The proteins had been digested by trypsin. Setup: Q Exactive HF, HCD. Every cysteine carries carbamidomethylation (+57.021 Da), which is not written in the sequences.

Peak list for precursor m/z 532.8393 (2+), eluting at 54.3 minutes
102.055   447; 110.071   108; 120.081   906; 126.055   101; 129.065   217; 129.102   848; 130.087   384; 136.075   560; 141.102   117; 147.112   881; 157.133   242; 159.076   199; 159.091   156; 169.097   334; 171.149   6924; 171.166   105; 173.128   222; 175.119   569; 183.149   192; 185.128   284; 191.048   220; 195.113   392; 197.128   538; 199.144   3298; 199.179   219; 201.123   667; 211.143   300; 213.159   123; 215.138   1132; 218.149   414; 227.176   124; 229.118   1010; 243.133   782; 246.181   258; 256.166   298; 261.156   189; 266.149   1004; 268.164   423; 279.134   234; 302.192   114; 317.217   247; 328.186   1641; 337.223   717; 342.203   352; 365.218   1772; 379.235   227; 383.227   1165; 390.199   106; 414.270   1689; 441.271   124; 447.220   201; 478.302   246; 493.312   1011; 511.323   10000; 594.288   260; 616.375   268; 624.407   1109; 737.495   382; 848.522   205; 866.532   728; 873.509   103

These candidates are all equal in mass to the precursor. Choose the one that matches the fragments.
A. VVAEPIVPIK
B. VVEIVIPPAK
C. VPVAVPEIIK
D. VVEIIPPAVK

D, sequence VVEIIPPAVK. b and y ions that find a matching peak: 3 for A, 8 for B, 2 for C and 12 for D.

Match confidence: 99%
Ions assigned: y1 147.112 | y2 246.181 | y3 317.217 | y4 414.270 | y5 511.323 | y5(2+) 256.166 | y6 624.407 | y7 737.495 | y8 866.532 | b2 199.144 | b3 328.186 | b4 441.271 | y1-18 129.102 | y1-17 130.087 | y8-18 848.522 | a2 171.149 | internal PA-28 141.102 | internal PA 169.097 | internal IP-28 183.149 | internal PP 195.113 | internal II-28 199.179 | internal VE-28 201.123 | internal IP 211.143 | internal EI-28 215.138 | internal II 227.176 | internal VE 229.118 | internal EI 243.133 | internal PPA 266.149 | internal PAV 268.164 | internal VEI 342.203 | internal PPAV 365.218 | internal IPPA 379.235 | imm. E 102.055